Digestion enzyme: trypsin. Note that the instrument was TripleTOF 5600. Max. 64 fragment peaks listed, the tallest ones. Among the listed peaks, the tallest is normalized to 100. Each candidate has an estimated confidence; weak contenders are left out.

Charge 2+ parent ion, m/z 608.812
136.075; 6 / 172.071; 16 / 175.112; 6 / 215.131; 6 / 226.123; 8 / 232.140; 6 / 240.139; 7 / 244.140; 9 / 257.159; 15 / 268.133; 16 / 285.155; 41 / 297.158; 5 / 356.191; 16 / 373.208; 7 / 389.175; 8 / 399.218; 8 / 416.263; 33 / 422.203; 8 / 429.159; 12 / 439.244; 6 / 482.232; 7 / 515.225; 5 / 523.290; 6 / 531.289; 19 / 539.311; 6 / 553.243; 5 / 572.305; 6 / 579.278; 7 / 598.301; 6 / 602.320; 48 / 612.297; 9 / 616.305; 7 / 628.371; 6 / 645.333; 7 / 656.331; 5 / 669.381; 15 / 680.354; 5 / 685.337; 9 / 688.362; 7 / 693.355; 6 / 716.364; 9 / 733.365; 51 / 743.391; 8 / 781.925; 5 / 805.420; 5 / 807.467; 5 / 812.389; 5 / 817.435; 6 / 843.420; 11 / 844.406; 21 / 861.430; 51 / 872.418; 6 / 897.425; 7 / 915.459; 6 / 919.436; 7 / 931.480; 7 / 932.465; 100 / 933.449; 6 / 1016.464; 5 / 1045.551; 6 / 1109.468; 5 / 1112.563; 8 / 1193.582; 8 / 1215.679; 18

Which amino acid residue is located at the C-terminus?
R, that is, arginine.

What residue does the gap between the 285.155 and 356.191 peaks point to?
The peaks are 71.036 apart, matching alanine (A) with residue mass 71.037.

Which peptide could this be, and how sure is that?
* NGLAQMADALGR (0.99)

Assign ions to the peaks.
- 232.14: y2+
- 416.26: y4+
- 531.29: y5+
- 602.32: y6+
- 733.37: y7+
- 861.43: y8+
- 932.47: y9+
- 1045.55: y10+
- 172.07: b2+
- 285.16: b3+
- 356.19: b4+
- 843.42: y8-H2O+
- 844.41: y8-NH3+
- 422.20: y8-H2O++
- 268.13: b3-NH3+
- 257.16: a3+

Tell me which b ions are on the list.
b2, b3 and b4.